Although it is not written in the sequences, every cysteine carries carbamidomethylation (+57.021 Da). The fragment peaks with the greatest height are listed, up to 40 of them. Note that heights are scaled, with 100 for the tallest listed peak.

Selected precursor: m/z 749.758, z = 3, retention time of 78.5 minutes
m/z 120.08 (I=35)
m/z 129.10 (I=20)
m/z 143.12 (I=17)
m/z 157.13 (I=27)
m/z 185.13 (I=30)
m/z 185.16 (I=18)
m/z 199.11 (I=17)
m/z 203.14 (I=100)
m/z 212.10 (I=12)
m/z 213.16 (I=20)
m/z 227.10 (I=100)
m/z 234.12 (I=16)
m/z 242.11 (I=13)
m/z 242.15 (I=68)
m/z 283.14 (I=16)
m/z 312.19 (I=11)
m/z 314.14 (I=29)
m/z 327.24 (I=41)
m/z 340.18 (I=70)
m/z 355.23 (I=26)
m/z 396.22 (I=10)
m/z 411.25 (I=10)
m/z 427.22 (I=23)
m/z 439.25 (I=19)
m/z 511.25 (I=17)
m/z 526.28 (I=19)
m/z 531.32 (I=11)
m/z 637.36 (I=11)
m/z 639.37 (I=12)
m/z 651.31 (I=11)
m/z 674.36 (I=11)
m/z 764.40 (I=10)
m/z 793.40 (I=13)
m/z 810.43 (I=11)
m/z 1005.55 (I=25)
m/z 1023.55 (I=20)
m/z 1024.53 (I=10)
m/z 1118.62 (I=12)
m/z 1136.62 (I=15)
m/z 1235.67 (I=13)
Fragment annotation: 203.14 (y2+) | 185.13 (b2+) | 242.15 (b3+) | 355.23 (b4+) | 637.36 (b7+) | 1023.55 (b11+) | 1136.62 (b12+) | 1235.67 (b13+) | 1005.55 (b11-H2O+) | 1118.62 (b12-H2O+) | 157.13 (a2+) | 327.24 (a4+) | 283.14 (internal-PNA) | 314.14 (internal-SPE) | 340.18 (internal-PEL) | 396.22 (internal-LPNA) | 427.22 (internal-LSPE) | 439.25 (internal-PELV) | 511.25 (internal-PNAID)
Rank 1: ALGLPNAIDGTLVGNLSPELVLA
Certainty: 90%
Alternative assignments: none found
Mods: none
Formula: C101H171N25O32
Intensity explained: 59%
Bond coverage: 8 of 22
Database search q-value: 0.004
Precursor neutral mass: 2246.252 Da
Termini: one end was not made by the enzyme

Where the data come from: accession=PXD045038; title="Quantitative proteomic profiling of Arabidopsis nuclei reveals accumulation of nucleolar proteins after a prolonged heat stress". Biological source: Arabidopsis thaliana. Experimental condition: strain: Col-0; material: seedling nuclei; time: 15-day-old seedlings; medium: MS medium with 1% sucrose; extract: nuclear protein extract. Digestion enzyme: trypsin. Analysis was carried out on Q Exactive Plus.